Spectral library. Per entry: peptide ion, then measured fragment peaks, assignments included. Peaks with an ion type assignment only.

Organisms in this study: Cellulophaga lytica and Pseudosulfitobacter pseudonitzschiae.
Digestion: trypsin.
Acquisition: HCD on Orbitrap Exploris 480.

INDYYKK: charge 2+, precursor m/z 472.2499
m/z 101.107, Int. 1 (immonium K)
m/z 129.102, Int. 100 (y1-H2O)
m/z 130.087, Int. 5 (y1-NH3)
m/z 136.076, Int. 5 (immonium Y)
m/z 147.113, Int. 12 (y1)
m/z 200.140, Int. 2 (a2)
m/z 211.109, Int. 3 (b2-NH3)
m/z 228.135, Int. 5 (b2)
m/z 275.208, Int. 6 (y2)
m/z 343.162, Int. 3 (b3)
m/z 393.140, Int. 8 (int. NDY)
m/z 438.269, Int. 6 (y3)
m/z 463.738, Int. 5 (p-NH3 2+)
m/z 601.337, Int. 8 (y4)
m/z 716.362, Int. 17 (y5)
m/z 812.397, Int. 2 (y6-H2O)
m/z 813.380, Int. 9 (y6-NH3)
m/z 830.406, Int. 39 (y6)
Probability correct: 99%

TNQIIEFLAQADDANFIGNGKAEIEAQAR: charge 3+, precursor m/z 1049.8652
m/z 101.071, Int. 27 (immonium Q)
m/z 120.081, Int. 12 (immonium F)
m/z 216.098, Int. 22 (b2)
m/z 234.124, Int. 54 (int. NF-CO)
m/z 242.151, Int. 11 (int. QI)
m/z 262.119, Int. 73 (int. NF)
m/z 344.157, Int. 100 (b3)
m/z 357.193, Int. 14 (y3-NH3)
m/z 374.211, Int. 11 (y3)
m/z 375.203, Int. 80 (int. NFI)
m/z 429.245, Int. 12 (a4)
m/z 440.214, Int. 13 (b4-NH3)
m/z 445.260, Int. 13 (y4)
m/z 457.241, Int. 64 (b4)
m/z 570.329, Int. 18 (b5)
m/z 574.298, Int. 17 (y5)
m/z 687.383, Int. 16 (y6)
m/z 699.373, Int. 16 (b6)
m/z 809.419, Int. 11 (y15 2+)
m/z 816.425, Int. 15 (y7)
m/z 844.937, Int. 16 (y16 2+)
m/z 846.442, Int. 18 (b7)
m/z 887.461, Int. 25 (y8)
m/z 902.458, Int. 13 (y17 2+)
m/z 959.512, Int. 12 (b8)
m/z 959.969, Int. 22 (y18 2+)
m/z 995.493, Int. 37 (y19 2+)
m/z 1059.523, Int. 43 (y20 2+)
m/z 1072.582, Int. 20 (y10)
m/z 1086.528, Int. 11 (y21-NH3 2+)
m/z 1095.040, Int. 89 (y21 2+)
m/z 1151.577, Int. 48 (y22 2+)
m/z 1186.631, Int. 12 (y11)
m/z 1225.106, Int. 44 (y23 2+)
m/z 1243.637, Int. 51 (y12)
m/z 1281.128, Int. 19 (y24-NH3 2+)
m/z 1289.634, Int. 62 (y24 2+)
m/z 1346.180, Int. 52 (y25 2+)
m/z 1346.677, Int. 93 (y25 2+ 13C)
m/z 1356.745, Int. 17 (y13)
m/z 1402.725, Int. 14 (y26 2+)
Probability correct: 99%

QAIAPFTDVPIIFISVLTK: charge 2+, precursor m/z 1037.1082
m/z 101.071, Int. 12 (a1)
m/z 129.102, Int. 6 (y1-H2O)
m/z 172.108, Int. 18 (a2)
m/z 182.092, Int. 14 (b2-H2O)
m/z 183.150, Int. 7 (int. PI-CO)
m/z 200.103, Int. 53 (b2)
m/z 211.144, Int. 11 (int. PI)
m/z 217.134, Int. 12 (int. PF-CO)
m/z 245.129, Int. 10 (int. PF)
m/z 248.161, Int. 7 (y2)
m/z 285.194, Int. 11 (a3)
m/z 295.177, Int. 16 (b3-H2O)
m/z 296.160, Int. 39 (b3-NH3)
m/z 313.187, Int. 99 (b3)
m/z 324.229, Int. 8 (int. PII)
m/z 346.179, Int. 11 (int. PFT)
m/z 361.245, Int. 10 (y3)
m/z 366.214, Int. 37 (b4-H2O)
m/z 367.199, Int. 13 (b4-NH3)
m/z 384.224, Int. 43 (b4)
m/z 461.203, Int. 37 (int. PFTD)
m/z 471.296, Int. 7 (int. PIIF)
m/z 547.344, Int. 15 (y5)
m/z 560.270, Int. 32 (int. PFTDV)
m/z 584.377, Int. 10 (int. PIIFI)
m/z 660.428, Int. 6 (y6)
m/z 807.498, Int. 18 (y7)
m/z 845.494, Int. 14 (y15 2+)
m/z 920.588, Int. 8 (y8)
m/z 943.494, Int. 9 (b9)
m/z 1028.602, Int. 29 (p-NH3 2+)
m/z 1130.718, Int. 100 (y10)
m/z 1229.782, Int. 17 (y11)
m/z 1344.817, Int. 18 (y12)
m/z 1445.854, Int. 21 (y13)
m/z 1689.998, Int. 64 (y15)
Probability correct: 99%

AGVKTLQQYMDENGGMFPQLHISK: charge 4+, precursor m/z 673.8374
m/z 101.071, Int. 30 (a2)
m/z 104.053, Int. 23 (immonium M)
m/z 120.081, Int. 26 (immonium F)
m/z 129.066, Int. 9 (b2)
m/z 129.102, Int. 27 (y1-H2O)
m/z 136.076, Int. 73 (immonium Y)
m/z 147.113, Int. 11 (y1)
m/z 173.129, Int. 15 (int. IS-CO)
m/z 201.124, Int. 8 (int. IS)
m/z 215.140, Int. 7 (int. TL)
m/z 234.145, Int. 16 (y2)
m/z 245.077, Int. 9 (int. DE)
m/z 347.230, Int. 10 (y3)
m/z 349.713, Int. 18 (b7 2+)
m/z 411.746, Int. 23 (y7 2+)
m/z 413.742, Int. 14 (b8 2+)
m/z 457.278, Int. 6 (b5)
m/z 476.263, Int. 11 (int. PQLH)
m/z 484.289, Int. 23 (y4)
m/z 485.284, Int. 16 (y8 2+)
m/z 495.275, Int. 6 (b9 2+)
m/z 570.363, Int. 25 (b6)
m/z 589.344, Int. 9 (int. PQLHI)
m/z 597.373, Int. 11 (y5)
m/z 607.823, Int. 11 (y11 2+)
m/z 664.844, Int. 13 (y12 2+)
m/z 698.421, Int. 42 (b7)
m/z 720.363, Int. 7 (y13-H2O 2+)
m/z 725.435, Int. 8 (y6)
m/z 729.364, Int. 6 (y13 2+)
m/z 786.882, Int. 20 (y14 2+)
m/z 809.458, Int. 9 (b8-NH3)
m/z 822.485, Int. 100 (y7)
m/z 826.479, Int. 40 (b8)
m/z 852.400, Int. 18 (y15 2+)
m/z 933.931, Int. 8 (y16 2+)
m/z 969.553, Int. 31 (y8)
m/z 972.524, Int. 6 (b9-NH3)
m/z 989.543, Int. 13 (b9)
m/z 1100.600, Int. 7 (y9)
m/z 1103.565, Int. 5 (b10-NH3)
m/z 1157.624, Int. 10 (y10)
m/z 1214.637, Int. 14 (y11)
m/z 1328.684, Int. 6 (y12)
Probability correct: 99%